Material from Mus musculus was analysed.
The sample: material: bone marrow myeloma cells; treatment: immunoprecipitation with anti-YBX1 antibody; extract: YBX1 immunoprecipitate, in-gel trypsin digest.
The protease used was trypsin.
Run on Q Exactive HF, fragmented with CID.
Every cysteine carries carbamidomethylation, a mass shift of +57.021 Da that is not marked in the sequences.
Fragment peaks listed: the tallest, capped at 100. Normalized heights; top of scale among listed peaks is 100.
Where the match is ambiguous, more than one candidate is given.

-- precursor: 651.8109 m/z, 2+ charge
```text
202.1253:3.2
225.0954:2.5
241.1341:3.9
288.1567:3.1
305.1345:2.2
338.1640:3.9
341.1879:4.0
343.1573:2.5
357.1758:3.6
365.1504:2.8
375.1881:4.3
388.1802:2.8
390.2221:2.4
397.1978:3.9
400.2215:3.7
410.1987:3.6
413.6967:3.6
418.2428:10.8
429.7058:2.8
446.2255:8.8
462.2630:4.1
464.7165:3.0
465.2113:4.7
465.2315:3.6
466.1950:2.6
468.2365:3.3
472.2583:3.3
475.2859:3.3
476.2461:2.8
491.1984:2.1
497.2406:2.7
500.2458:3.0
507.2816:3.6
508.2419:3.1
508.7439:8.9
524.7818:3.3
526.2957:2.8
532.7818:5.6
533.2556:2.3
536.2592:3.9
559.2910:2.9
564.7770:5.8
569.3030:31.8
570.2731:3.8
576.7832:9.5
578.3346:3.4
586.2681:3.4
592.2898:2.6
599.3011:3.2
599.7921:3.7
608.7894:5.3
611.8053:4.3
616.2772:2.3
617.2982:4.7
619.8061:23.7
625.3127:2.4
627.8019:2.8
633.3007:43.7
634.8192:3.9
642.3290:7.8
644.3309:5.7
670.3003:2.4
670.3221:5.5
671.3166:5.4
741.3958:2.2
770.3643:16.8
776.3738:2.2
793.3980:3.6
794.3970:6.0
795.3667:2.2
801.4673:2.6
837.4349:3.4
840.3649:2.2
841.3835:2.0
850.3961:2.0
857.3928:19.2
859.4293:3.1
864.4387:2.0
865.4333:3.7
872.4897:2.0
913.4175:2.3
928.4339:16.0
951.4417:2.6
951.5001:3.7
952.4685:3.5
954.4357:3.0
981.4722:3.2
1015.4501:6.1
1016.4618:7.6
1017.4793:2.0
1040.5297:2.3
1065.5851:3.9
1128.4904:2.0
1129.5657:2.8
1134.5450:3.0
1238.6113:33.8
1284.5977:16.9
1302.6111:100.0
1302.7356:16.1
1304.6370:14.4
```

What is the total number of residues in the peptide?
12 residues.

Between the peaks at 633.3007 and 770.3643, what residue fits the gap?
That is a gap of 137.0636, so it matches histidine (H) (residue mass 137.0589).

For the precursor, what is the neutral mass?
Subtract 1.00728 from the m/z and multiply the result by 2: 1301.607 Da.

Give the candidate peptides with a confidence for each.
SSLSASHPM(ox)VDR 0.99

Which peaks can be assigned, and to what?
536.26 (y_4) | 633.30 (y_5) | 770.36 (y_6) | 857.39 (y_7) | 928.43 (y_8) | 464.72 (y_8^2) | 1015.45 (y_9) | 508.24 (y_9^2) | 564.78 (y_10^2) | 288.16 (b_3) | 375.19 (b_4) | 446.23 (b_5) | 533.26 (b_6) | 670.32 (b_7) | 1128.49 (b_11) | 569.30 (y_5-CH4SO) | 616.28 (y_5-NH3) | 793.40 (y_7-CH4SO) | 840.36 (y_7-NH3) | 864.44 (y_8-CH4SO) | 532.78 (y_10-CH4SO^2) | 357.18 (b_4-H2O) | 1302.61 (precursor) | 1016.46 (y_9 M+1)

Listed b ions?
b3, b4, b5, b6, b7 and b11.